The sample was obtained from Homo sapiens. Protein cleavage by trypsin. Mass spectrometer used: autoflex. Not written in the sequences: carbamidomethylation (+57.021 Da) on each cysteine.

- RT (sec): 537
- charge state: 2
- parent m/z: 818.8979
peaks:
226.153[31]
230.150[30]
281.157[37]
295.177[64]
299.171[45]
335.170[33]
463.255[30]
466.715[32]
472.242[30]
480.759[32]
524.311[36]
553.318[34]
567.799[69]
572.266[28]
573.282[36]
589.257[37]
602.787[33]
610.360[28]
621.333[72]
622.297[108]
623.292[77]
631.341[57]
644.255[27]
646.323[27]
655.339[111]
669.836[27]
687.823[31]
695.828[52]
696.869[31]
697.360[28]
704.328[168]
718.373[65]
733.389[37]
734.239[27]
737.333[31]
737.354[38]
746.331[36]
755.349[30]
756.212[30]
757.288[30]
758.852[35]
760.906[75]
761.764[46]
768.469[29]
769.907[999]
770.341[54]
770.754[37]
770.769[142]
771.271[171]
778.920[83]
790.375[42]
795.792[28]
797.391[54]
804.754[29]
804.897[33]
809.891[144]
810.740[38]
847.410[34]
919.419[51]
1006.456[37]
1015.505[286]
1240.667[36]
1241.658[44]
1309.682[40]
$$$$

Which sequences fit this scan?
1) TKS(+79.97)PKPAESPQSATK: 99%

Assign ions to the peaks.
- 769.907: precursor-H3PO4^2
- 1015.505: y10
- 704.328: y13^2
- 809.891: precursor-H2O^2
- 655.339: y13-H3PO4^2
- 622.297: b5
- 718.373: y7
- 631.341: y6
- 919.419: b8
- 299.171: b3-H3PO4
- 790.375: b7
- 1309.682: y13-H3PO4
- 1006.456: b9
- 1240.667: y12
- 524.311: b5-H3PO4
- 847.410: y8
- 696.869: b14-H3PO4^2
- 226.153: int(PK)
- 737.333: b14-NH3^2
- 230.150: b2
- 646.323: b13-H3PO4^2

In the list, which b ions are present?
b2, b5, b7, b8 and b9.

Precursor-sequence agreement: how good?
Computed m/z 818.9007, giving -3.5 ppm error.